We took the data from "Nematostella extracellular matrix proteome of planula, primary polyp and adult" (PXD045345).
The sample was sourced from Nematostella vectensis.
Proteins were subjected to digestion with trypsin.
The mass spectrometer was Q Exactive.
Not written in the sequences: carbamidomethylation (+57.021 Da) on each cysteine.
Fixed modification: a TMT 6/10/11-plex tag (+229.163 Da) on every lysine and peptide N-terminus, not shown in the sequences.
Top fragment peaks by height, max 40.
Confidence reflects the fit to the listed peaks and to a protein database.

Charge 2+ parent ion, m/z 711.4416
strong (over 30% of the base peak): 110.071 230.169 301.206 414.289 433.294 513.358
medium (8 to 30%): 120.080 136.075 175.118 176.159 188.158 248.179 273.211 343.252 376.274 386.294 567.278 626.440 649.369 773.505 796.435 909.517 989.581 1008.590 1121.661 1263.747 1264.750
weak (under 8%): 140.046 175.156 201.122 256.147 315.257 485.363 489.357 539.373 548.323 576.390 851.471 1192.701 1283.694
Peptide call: AIVLFTDGK (prob. 99%)
Monoisotopic mass: 1420.8695 Da; Precursor mass error: -0.6 ppm; Intensity explained: 71%; From protein: VWFA domain-containing protein (NEMVEDRAFT_v1g245503, A7SIL2); Position in protein: 192-200; Taxon: Nematostella vectensis
Fragment ions:
  230.169 whole tag
  433.294 y2
  301.206 b1
  513.358 b3
  414.289 b2
  626.440 b4
  796.435 y5
  376.274 y1
  649.369 y4
  909.517 y6
  989.581 b7
  1008.590 y7
  120.080 Imm-F
  273.211 a1
  386.294 a2
  773.505 b5
  1121.661 y8
  548.323 y3
  485.363 a3